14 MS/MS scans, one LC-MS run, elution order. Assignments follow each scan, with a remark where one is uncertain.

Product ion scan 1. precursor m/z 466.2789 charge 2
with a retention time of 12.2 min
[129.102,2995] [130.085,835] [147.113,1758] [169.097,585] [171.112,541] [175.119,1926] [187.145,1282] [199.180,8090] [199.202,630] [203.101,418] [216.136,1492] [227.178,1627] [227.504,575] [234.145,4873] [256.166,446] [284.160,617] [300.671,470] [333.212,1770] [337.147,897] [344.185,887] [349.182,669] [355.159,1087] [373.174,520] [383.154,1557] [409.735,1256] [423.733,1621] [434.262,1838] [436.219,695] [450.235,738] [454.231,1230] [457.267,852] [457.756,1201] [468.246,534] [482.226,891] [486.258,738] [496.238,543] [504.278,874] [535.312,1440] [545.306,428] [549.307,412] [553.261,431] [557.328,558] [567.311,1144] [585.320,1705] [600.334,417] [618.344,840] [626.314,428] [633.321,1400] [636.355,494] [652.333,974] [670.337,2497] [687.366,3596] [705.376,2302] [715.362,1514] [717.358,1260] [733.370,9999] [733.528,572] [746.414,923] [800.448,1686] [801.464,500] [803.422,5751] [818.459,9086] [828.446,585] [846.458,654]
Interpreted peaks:
  818.459 y8
  199.180 a2
  234.145 y2
  687.366 y7-H2O
  129.102 y1-H2O
  705.376 y7
  434.262 y4
  333.212 y3
  147.113 y1
  800.448 y8-H2O
  227.178 b2
  216.136 y2-H2O
  535.312 y5
  409.735 y8++
  457.756 precursor-NH3++
  344.185 y7-H2O++
  457.267 precursor-H2O++
  618.344 y6
  130.085 y1-NH3
  284.160 internal IST(-18.01)
  373.174 internal ST(-18.01)TT
  300.671 y6-H2O++
  203.101 internal TT
  600.334 y6-H2O
Leading candidate: IIST(-18.01)TTVSK
Assignment confidence: 55%
Could also be: IIS(-18.01)TTTVSK, 35%
The site of the modification is ambiguous.

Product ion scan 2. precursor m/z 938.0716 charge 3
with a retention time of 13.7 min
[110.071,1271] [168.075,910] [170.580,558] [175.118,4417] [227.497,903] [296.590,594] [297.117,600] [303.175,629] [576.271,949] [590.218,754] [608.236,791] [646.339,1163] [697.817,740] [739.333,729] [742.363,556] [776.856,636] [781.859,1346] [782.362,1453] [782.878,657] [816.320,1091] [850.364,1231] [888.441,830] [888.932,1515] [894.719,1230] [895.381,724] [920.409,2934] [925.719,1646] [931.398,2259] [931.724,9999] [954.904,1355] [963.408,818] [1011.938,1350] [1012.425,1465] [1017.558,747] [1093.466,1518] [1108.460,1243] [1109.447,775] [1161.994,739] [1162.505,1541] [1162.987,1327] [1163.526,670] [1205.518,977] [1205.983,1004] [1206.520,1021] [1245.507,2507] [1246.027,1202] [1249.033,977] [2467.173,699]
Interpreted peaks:
  931.724 precursor-NH3+++
  175.118 y1
  931.398 precursor-H2O+++
  1162.505 y19++ iso1
  1093.466 y18++
  782.362 y13++ iso1
  1011.938 y17++
  781.859 y13++
  110.071 imm H
  894.719 y23+++
  1249.033 y21++
  1205.518 y20++
  576.271 y5
  168.075 b2-H2O
  608.236 b6-NH3
  1109.447 b19-NH3++
  1161.994 y19++
  739.333 y6
  1163.526 y10
  297.117 b3-NH3
Leading candidate: QGQSSHYDETDRQDLSSHYGQTDR selected as M+2
Assignment confidence: 90%

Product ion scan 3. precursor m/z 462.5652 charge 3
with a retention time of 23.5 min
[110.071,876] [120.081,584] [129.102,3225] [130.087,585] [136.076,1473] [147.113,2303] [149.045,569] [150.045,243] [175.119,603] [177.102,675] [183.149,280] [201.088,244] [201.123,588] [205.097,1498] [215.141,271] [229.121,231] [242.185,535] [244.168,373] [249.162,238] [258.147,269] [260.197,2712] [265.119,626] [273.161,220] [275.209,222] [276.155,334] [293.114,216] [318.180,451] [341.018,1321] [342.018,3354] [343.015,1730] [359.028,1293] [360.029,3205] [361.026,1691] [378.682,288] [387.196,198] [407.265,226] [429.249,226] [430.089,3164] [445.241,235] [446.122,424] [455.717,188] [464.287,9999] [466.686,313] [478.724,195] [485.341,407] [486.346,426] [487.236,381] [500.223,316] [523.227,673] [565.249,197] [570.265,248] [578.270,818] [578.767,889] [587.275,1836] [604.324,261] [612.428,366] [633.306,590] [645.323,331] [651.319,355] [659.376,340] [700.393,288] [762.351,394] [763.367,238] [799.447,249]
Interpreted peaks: none
Leading candidate: not identified

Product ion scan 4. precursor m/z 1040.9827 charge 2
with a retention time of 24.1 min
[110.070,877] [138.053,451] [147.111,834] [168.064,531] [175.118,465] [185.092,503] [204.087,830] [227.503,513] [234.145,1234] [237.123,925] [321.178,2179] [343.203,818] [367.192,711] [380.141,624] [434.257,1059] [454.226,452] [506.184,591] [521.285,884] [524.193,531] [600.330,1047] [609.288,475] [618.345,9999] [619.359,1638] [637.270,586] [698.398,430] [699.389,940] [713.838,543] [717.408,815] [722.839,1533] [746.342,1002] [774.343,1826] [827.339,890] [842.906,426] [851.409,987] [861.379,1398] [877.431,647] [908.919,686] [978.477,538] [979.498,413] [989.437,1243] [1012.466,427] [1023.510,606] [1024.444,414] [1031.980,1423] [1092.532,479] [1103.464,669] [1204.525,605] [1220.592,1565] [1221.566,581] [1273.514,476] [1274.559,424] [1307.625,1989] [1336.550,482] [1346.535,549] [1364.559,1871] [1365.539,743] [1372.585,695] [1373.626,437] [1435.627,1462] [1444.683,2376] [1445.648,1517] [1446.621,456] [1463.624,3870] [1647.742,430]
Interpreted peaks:
  618.345 y6
  1463.624 b14
  1444.683 y14
  321.178 y3
  1307.625 y13
  1364.559 b13
  774.343 b7
  1220.592 y12
  722.839 y14++
  1435.627 a14
  1031.980 precursor-H2O++
  861.379 b8
  989.437 b10
  234.145 y2
  434.257 y4
  600.330 y6-H2O
  746.342 a7
  851.409 y17++
  237.123 a2
  521.285 y5
  110.070 imm H
  147.111 y1
  717.408 y7
  908.919 y18++
  1103.464 b11
  877.431 y8
  380.141 b3
  1204.525 b12
  506.184 b5-H2O
  637.270 b6
  1346.535 b13-H2O
  713.838 y14-H2O++
  978.477 y9
  524.193 b5
  185.092 internal PS
  1336.550 a13
  1092.532 y10
  609.288 a6
  1446.621 b14-NH3
  842.906 y17-NH3++
Leading candidate: TYDSGIHSGANTC(+57.02)VPSLSSK
Assignment confidence: 99%

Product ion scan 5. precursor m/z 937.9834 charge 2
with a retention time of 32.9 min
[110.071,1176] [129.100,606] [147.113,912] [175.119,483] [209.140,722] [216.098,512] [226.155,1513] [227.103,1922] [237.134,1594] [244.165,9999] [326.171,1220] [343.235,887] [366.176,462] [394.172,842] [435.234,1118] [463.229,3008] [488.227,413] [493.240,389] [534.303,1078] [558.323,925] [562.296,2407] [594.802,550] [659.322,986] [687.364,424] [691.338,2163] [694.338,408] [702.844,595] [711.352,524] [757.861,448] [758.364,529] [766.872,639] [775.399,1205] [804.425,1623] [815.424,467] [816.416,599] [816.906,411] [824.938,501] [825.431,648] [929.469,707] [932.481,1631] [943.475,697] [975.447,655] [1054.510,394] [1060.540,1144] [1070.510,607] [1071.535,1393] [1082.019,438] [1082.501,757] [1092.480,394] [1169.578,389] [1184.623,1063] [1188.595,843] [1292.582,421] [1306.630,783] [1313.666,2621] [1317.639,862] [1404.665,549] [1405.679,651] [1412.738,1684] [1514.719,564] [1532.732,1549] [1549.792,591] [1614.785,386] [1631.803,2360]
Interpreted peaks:
  244.165 y2
  463.229 b4
  1313.666 y11
  562.296 b5
  1631.803 b14
  691.338 b6
  227.103 b2
  1412.738 y12
  932.481 b8
  804.425 b7
  237.134 internal VH
  1532.732 b13
  226.155 y2-H2O
  1071.535 y9
  326.171 b3
  775.399 y13++
  110.071 imm H
  1060.540 b9
  435.234 a4
  534.303 a5
  1184.623 y10
  659.322 b11++
  558.323 y5
  147.113 y1
  343.235 y3
  1317.639 b11
  1188.595 b10
  209.140 internal VH-CO
  929.469 precursor-NH3++
  943.475 y8
  1405.679 b12 iso1
  766.872 b13++
  702.844 b12++
  1549.792 y13
  1514.719 b13-H2O
  594.802 b10++
  1404.665 b12
  758.364 b13-NH3++
  216.098 internal SQ
  824.938 y14++
  815.424 y7
  366.176 internal EVH
  757.861 b13-H2O++
  687.364 y6
  1054.510 y9-NH3
  1614.785 b14-NH3
Leading candidate: PEVHVELQQQESQVPK
Assignment confidence: 99%

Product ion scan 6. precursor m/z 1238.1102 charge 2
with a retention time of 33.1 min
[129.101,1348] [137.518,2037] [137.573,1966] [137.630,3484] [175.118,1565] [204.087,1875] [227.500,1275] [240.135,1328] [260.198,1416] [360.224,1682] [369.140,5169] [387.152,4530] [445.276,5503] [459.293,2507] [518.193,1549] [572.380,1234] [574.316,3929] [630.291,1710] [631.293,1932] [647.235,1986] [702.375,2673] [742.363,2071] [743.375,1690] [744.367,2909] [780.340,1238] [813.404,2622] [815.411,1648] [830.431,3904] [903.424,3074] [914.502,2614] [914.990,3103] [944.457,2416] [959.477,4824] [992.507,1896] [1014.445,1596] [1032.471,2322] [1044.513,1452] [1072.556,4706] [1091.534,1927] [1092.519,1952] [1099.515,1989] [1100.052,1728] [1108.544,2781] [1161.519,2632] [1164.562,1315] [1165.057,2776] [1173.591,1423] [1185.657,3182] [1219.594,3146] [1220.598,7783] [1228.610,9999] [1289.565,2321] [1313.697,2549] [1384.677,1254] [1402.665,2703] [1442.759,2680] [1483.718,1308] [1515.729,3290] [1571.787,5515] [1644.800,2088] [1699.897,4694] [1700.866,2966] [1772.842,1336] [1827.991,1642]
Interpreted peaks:
  1228.610 precursor-H2O++
  1571.787 y13
  445.276 y4
  369.140 b3-H2O
  959.477 y8
  1072.556 y9
  1699.897 y14
  387.152 b3
  574.316 y5
  830.431 y7
  1515.729 b12
  1185.657 y10
  903.424 b7
  1108.544 y18++
  1165.057 b19++ iso1
  1402.665 b11
  1442.759 y12
  702.375 y6
  1161.519 b9
  813.404 y7-NH3
  914.502 y15++
  1313.697 y11
  1032.471 b8
  1289.565 b10
  1644.800 b13
  1099.515 b18-NH3++
  647.235 b5
  1100.052 y18-NH3++
  1827.991 y15
  1014.445 b8-H2O
  518.193 b4
  260.198 y2
  129.101 y1-H2O
  1772.842 b14
  1164.562 b19++
Leading candidate: EEQMEKKEEQLLEQQEGQLK selected as M+1
Assignment confidence: 99%

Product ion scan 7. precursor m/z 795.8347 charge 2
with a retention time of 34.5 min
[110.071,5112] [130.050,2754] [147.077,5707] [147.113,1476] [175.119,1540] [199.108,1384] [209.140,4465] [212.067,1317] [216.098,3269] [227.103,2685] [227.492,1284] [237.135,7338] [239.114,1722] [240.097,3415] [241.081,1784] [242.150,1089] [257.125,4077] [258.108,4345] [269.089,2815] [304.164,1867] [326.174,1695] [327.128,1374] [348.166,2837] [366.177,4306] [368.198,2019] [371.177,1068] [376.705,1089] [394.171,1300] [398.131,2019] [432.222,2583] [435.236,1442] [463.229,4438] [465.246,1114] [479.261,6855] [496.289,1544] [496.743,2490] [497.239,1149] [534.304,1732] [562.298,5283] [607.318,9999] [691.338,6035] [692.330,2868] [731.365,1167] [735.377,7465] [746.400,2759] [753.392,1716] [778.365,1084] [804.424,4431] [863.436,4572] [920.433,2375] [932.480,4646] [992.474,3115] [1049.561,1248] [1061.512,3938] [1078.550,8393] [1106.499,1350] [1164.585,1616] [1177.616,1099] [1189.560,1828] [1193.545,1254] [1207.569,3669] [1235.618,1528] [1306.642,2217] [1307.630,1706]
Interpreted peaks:
  269.089 b3
  920.433 y9
  398.131 b4
  147.113 y1
  212.067 b2
  1193.545 y11
Leading candidate: N(-17.03)NGESWDLTDSAGNK
Assignment confidence: 20%
Could also be: NN(-17.03)GESWDLTDSAGNK, 20%
The site of the modification is ambiguous.

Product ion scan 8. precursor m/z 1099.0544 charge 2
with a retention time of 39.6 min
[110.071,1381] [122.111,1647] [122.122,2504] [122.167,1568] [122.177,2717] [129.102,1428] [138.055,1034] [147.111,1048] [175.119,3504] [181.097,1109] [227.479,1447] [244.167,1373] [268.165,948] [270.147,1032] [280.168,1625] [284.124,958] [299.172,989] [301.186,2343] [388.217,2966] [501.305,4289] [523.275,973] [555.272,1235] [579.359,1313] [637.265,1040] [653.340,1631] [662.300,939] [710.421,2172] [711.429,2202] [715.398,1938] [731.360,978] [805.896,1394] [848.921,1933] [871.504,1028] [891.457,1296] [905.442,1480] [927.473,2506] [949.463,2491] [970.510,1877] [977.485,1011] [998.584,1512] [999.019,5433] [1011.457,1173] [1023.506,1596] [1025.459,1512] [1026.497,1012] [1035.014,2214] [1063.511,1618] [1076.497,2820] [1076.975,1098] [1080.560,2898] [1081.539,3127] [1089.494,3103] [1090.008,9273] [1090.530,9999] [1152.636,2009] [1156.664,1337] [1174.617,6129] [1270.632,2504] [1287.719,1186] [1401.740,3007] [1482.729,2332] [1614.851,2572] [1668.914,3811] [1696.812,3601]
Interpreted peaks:
  1090.530 precursor-NH3++
  1174.617 y11
  999.019 y19++
  501.305 y5
  1696.812 b16
  1401.740 y13
  388.217 y4
  1614.851 y15
  949.463 y9
  301.186 y3
  1482.729 b14
  715.398 y7
  848.921 b16++
  970.510 y18++
  1023.506 b10
  905.442 b17++
  129.102 y1-H2O
  244.167 y2
  147.111 y1
  977.485 b19++
  284.124 internal EGP
Leading candidate: AEGPEVNVNLPKPDVDISGPK, carrying a sodium ion in place of a proton (+21.982 Da) at an undetermined site
Assignment confidence: 90%

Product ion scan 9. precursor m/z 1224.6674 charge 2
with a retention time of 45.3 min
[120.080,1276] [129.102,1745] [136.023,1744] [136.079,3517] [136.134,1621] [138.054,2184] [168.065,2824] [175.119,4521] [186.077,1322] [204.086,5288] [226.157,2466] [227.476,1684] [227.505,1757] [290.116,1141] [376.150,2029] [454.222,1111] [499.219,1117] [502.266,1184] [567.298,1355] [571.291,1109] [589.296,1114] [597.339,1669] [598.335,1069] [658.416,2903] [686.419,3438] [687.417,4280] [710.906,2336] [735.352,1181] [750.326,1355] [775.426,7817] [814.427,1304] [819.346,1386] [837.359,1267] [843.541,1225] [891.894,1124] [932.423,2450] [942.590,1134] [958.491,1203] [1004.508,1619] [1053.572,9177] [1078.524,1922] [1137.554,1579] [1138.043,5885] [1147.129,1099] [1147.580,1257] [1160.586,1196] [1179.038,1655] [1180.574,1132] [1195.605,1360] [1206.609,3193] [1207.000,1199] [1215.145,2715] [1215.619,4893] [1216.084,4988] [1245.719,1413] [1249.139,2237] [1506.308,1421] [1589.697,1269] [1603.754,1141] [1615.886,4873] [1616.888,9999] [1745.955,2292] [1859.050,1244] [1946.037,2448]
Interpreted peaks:
  1616.888 y16 iso1
  1615.886 y16
  658.416 y6
  1215.145 precursor-NH3++
  129.102 y1-H2O
  1245.719 y12
  843.541 y8
  502.266 b5
  290.116 b3
  942.590 y9
  589.296 b6
  571.291 b6-H2O
Leading candidate: MGTLVSLEPSSVTSDVGKPVLTTK selected as M+2
Assignment confidence: 90%

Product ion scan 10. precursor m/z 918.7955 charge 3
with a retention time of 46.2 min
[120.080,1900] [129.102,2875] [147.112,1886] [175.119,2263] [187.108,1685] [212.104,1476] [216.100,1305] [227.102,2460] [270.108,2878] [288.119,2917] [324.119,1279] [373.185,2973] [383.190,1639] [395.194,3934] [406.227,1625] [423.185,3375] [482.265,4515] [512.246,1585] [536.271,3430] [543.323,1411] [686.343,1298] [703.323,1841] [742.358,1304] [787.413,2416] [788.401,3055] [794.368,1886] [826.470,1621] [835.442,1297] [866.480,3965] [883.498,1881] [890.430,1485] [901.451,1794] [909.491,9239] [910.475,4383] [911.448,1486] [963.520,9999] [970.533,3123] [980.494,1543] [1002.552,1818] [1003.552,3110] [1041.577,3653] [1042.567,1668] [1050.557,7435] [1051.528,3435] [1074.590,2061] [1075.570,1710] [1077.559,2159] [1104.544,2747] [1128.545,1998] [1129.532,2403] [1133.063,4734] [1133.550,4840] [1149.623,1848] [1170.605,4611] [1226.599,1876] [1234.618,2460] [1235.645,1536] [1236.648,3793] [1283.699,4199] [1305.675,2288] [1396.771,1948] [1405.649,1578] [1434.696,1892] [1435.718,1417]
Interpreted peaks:
  963.520 y9
  1050.557 y10
  1133.063 y23++
  482.265 y9++
  866.480 y8
  1236.648 y12
  373.185 b4-H2O
  129.102 y1-H2O
  1104.544 y22++
  120.080 imm F
  147.112 y1
  1149.623 y11
  383.190 internal VGPE
  1405.649 b15
  890.430 y18-NH3++
Leading candidate: FGVSVGPEGQAPEAGLSVSPPELSVGHK with a sodium ion in place of a proton (+21.982 Da) (unlocalised)
Assignment confidence: 40%

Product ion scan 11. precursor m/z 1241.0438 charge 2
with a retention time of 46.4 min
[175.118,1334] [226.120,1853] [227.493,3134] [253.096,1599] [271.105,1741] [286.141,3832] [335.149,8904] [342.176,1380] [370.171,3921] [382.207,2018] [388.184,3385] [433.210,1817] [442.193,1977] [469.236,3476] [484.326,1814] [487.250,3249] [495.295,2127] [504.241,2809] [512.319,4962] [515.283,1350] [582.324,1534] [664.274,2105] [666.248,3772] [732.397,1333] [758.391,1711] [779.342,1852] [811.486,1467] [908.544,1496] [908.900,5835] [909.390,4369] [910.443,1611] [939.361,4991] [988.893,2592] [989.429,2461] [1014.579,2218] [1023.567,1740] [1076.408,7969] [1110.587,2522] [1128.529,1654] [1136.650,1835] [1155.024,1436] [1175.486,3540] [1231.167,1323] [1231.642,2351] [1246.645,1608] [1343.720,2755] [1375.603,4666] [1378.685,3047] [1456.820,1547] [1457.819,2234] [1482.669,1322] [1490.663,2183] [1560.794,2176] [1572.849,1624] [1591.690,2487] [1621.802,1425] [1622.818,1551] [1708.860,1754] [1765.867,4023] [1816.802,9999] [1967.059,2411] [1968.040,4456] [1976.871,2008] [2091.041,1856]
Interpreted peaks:
  1816.802 y15
  335.149 y2
  1076.408 y8
  908.900 y15++
  939.361 y7
  1375.603 y11
  286.141 b3
  666.248 y5
  1175.486 y9
  504.241 b5
  1591.690 y13
  1490.663 y12
  664.274 b6
  442.193 internal PQTD
  779.342 y6
  433.210 b4
  175.118 y1
Leading candidate: GDLFAC(+57.02)PQTDSLVHC(+57.02)ISEDC(+57.02)R selected as M+1
Assignment confidence: 99%

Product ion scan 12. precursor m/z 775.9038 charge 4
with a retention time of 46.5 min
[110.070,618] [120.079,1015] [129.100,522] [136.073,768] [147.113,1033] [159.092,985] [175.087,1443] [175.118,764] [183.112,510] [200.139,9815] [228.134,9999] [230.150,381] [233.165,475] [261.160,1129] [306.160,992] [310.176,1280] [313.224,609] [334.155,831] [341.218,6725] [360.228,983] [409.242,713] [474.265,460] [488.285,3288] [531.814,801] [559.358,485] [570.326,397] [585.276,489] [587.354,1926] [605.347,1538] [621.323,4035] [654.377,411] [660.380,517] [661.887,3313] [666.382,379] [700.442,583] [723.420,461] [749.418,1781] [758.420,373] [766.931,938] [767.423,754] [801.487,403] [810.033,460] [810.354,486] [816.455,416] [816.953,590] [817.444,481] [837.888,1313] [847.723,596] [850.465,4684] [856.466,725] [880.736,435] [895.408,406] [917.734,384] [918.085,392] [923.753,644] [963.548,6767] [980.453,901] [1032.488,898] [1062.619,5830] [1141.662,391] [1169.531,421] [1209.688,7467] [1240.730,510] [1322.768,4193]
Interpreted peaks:
  159.092 imm W
  766.931 y13++
  136.073 imm Y
  175.118 y1
  856.466 y7
  110.070 imm H
  816.953 y14++ iso1
  816.455 y14++
  666.382 y11++
  758.420 y13-NH3++
Leading candidate: WLQEHPESAYNLVNSPHLKPAWVLDR selected as M+1
Assignment confidence: 25%

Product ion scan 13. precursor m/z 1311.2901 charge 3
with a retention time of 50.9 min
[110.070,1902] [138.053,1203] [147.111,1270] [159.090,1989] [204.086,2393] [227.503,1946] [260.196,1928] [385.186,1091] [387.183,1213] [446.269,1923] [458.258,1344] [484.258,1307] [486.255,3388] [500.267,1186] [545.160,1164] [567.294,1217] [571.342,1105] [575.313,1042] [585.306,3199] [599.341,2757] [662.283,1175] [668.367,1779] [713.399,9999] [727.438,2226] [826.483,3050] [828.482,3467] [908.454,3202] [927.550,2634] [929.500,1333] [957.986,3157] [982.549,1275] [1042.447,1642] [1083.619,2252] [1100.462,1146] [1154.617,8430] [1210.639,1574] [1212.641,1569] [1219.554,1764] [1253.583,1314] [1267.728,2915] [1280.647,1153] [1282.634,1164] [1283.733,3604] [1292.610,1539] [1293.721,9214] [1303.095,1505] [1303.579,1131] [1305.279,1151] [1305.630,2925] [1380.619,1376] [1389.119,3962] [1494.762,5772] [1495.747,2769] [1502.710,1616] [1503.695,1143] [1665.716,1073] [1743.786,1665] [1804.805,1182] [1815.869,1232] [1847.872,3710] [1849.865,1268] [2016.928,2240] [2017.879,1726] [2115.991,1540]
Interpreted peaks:
  1154.617 y10
  1494.762 y13
  908.454 y16++
  957.986 y17++
  1305.630 precursor-NH3+++
  159.090 imm W
  260.196 y2
  446.269 y3
  110.070 imm H
  1219.554 b22++
  2017.879 b18
  1743.786 b32++
  1380.619 b25-H2O++
  929.500 y8
  147.111 y1
  1815.869 y16
  662.283 internal PSHPQD
  1305.279 precursor-H2O+++
  1503.695 b13
  575.313 y4
Leading candidate: ATPYN(+0.98)YPVPLRDDGNMPDVPSHPQDPQGPSLEWLK
Assignment confidence: 45%
Could also be: ATPYNYPVPLRDDGNMPDVPSHPQDPQGPSLEWLK selected as M+1, 20%; ATPYNYPVPLRDDGN(+0.98)MPDVPSHPQDPQGPSLEWLK, 10%

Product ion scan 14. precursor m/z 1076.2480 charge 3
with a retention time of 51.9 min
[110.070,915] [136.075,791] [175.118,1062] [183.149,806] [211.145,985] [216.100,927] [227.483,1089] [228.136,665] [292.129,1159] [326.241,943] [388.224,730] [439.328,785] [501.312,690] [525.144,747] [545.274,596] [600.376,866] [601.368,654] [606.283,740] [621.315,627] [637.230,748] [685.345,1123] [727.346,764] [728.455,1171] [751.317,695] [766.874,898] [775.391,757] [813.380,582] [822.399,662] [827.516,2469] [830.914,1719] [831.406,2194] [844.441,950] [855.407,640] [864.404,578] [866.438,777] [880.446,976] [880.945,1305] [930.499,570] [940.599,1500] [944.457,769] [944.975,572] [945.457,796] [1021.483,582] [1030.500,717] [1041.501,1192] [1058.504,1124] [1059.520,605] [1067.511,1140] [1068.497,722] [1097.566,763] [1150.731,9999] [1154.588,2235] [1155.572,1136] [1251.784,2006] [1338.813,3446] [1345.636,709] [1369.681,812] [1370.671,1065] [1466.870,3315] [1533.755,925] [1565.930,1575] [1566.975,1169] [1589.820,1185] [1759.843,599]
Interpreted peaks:
  1150.731 y10
  1338.813 y12
  1466.870 y13
  827.516 y7
  1154.588 b10
  1251.784 y11
  830.914 b14++
  1565.930 y14
  940.599 y8
  880.945 b15++ iso1
  1041.501 b9
  728.455 y6
  292.129 internal QY
  685.345 b12++
  175.118 y1
  211.145 internal PL
  880.446 b15++
  326.241 internal LIV
  110.070 imm H
  766.874 b13++
  600.376 y5
  1369.681 b12
  183.149 internal PL-CO
  136.075 imm Y
  944.457 b16++
  727.346 b6
  388.224 y3
  501.312 y4
  822.399 b14-NH3++
  855.407 b7
  621.315 b11++
  1759.843 b15
Leading candidate: NKAEFHQSVISQYQVQSTPLIVQVINVR selected as M+1
Assignment confidence: 98%

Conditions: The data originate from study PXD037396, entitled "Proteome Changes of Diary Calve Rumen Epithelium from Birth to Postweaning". Taxonomy: Bos taurus. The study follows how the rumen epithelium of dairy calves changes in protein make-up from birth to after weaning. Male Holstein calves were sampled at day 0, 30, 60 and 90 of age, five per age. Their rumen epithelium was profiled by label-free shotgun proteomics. Proteolytic enzyme: trypsin. Instrument: Q Exactive HF, HCD.